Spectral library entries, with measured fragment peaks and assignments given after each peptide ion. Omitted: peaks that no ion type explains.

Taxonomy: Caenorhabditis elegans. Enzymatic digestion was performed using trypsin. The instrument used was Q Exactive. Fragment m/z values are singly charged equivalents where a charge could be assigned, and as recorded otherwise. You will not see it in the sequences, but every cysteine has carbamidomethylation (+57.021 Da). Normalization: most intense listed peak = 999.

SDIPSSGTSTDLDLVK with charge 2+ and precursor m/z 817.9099
147.112 265 y1
203.065 90 b2
474.293 33 y4
651.333 94 y13-H2O 2+
702.405 37 y6
803.452 38 y7
1048.553 91 y10
1135.577 90 y11
1222.619 274 y12
1319.666 999 y13
Estimated probability: 99%

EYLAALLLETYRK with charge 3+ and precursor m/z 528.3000
143.082 33 internal AA
147.113 21 y1
157.134 292 internal LA-CO
185.129 291 internal LA
199.181 185 internal LL-CO
227.176 151 internal LL
256.166 504 internal LAA
265.118 359 a2
275.103 76 b2-H2O
293.114 101 b2
298.213 84 internal ALL
369.250 151 internal LAAL
388.188 202 b3-H2O
459.226 62 b4-H2O
466.278 37 y3
567.324 218 y4
696.368 662 y5
791.444 23 y6-H2O
809.453 999 y6
922.537 728 y7
1035.620 271 y8
1106.657 327 y9
1177.696 449 y10
1290.783 88 y11
Estimated probability: 99%